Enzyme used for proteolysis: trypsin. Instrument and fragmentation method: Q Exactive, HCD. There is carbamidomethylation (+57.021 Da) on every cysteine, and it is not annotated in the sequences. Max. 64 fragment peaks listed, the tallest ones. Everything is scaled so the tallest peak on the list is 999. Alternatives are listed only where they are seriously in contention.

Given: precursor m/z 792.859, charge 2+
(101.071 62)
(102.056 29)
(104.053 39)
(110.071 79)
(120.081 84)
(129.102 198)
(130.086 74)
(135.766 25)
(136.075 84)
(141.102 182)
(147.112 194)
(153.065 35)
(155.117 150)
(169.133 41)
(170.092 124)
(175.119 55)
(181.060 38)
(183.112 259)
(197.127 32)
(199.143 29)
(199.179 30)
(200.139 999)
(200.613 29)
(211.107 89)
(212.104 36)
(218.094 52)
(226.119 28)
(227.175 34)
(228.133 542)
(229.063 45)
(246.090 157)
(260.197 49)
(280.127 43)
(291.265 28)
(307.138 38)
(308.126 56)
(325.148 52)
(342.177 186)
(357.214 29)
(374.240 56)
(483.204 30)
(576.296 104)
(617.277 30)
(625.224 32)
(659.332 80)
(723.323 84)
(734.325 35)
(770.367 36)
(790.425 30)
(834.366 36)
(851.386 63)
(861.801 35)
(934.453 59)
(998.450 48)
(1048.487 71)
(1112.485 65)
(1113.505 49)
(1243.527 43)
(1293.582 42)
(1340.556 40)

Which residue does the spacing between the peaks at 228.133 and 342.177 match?
Spacing 114.044 -> asparagine (N), residue mass 114.043.

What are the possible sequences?
NINMNFQM(+15.99)SDNLK
Probability correct: 0.99
Close rivals: none close

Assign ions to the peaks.
101.071 Q immonium, 104.053 M immonium, 120.081 F immonium, 129.102 y1-H2O, 130.086 y1-NH3, 147.112 y1, 200.139 a2, 211.107 b2-NH3, 218.094 int(NM-CO), 228.133 b2, 246.090 int(NM), 260.197 y2, 325.148 b3-NH3, 342.177 b3, 357.214 y3-NH3, 374.240 y3, 576.296 y5, 659.332 y6-CH4SO, 723.323 y6, 734.325 b6, 834.366 y7-NH3, 851.386 y7, 934.453 y8-CH4SO, 998.450 y8, 1112.485 y9, 1243.527 y10, 1293.582 y11-CH4SO, 1340.556 y11-NH3

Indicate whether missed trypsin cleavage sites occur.
Zero.